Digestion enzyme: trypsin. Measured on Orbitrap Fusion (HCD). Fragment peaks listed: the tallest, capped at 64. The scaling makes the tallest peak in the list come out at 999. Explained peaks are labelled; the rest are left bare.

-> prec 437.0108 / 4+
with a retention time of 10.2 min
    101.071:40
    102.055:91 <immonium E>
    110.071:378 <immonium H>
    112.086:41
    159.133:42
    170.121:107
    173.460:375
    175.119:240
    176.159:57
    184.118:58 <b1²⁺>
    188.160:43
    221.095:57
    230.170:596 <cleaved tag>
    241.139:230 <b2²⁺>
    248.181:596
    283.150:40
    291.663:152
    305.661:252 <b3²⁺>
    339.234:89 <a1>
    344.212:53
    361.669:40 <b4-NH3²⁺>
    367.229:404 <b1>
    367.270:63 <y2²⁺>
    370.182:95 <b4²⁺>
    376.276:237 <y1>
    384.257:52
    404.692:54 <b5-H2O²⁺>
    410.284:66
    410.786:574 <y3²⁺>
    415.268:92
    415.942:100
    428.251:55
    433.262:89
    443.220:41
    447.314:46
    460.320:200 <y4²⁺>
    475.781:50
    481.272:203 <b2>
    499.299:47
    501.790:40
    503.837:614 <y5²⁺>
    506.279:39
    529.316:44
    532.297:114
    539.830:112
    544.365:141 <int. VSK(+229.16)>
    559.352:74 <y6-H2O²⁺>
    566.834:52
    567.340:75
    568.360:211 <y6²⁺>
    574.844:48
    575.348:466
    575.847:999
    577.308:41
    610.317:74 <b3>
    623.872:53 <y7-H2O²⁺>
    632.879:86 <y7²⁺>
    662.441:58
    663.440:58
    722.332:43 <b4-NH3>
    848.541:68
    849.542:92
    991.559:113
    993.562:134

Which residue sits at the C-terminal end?
The residue is lysine (K).

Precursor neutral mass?
Applying (m/z − 1.00728) × 4 yields 1744.014 Da.

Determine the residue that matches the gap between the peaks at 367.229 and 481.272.
The spacing comes out at 114.043. That corresponds to asparagine (N), residue mass 114.043.

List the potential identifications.
(+229.16)-HNEESVSK(+229.16)K(+229.16) 99%